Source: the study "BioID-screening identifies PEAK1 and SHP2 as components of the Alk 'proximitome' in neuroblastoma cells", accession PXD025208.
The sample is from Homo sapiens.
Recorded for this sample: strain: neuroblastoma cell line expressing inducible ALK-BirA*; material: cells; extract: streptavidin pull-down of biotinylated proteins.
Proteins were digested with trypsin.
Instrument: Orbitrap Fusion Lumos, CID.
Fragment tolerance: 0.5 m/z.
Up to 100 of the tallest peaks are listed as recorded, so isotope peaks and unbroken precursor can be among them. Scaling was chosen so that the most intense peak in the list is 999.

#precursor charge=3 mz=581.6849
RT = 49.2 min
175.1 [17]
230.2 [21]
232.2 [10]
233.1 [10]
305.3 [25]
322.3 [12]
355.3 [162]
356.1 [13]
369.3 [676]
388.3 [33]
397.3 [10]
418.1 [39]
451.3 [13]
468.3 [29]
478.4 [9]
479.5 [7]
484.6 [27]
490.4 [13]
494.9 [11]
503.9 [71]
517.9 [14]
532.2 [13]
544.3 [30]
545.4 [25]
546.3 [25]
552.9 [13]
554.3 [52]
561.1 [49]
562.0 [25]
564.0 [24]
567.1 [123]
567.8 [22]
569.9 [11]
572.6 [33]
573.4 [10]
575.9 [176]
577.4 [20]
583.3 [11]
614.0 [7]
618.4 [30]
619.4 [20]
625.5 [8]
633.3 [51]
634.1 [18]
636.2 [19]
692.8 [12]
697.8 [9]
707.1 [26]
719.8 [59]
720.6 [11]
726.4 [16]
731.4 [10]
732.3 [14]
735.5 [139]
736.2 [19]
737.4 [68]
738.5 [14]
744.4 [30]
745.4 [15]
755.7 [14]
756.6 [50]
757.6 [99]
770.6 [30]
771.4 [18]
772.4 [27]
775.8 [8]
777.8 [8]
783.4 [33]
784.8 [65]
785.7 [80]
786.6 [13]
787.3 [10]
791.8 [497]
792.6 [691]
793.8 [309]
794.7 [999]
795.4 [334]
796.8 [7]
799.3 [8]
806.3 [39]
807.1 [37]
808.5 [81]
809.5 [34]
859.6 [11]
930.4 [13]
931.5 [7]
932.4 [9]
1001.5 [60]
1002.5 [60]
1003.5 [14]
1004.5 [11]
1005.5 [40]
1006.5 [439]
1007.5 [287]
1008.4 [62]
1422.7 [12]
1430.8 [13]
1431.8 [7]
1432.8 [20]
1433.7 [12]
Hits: {"[+304.2071]-K[+304.2071]PTATGTFGVR": 0.99}
Modifications: a TMTpro tag on the N-terminus and a TMTpro tag on K1 | Monoisotopic mass: 1742.0336 Da | Mass error: -0.4 ppm | Explained intensity: 25% | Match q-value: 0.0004 | Protein's organism: Homo sapiens | Measured neutral mass: 1742.033 Da | Stretches of unproven order: K1-T3, A4-T5, G6-T7, V10-R11
Interpreted peaks: 369.3 (y7++ or b1++) | 468.3 (b3++) | 554.3 (b5++) | 575.9 (precursor-H2O+++) | 618.4 (y6-H2O) | 633.3 (b7++) | 707.1 (b8++) | 735.5 (b9++) | 808.5 (y8) | 809.5 (y8 isotope) | 1006.5 (y10 or b4)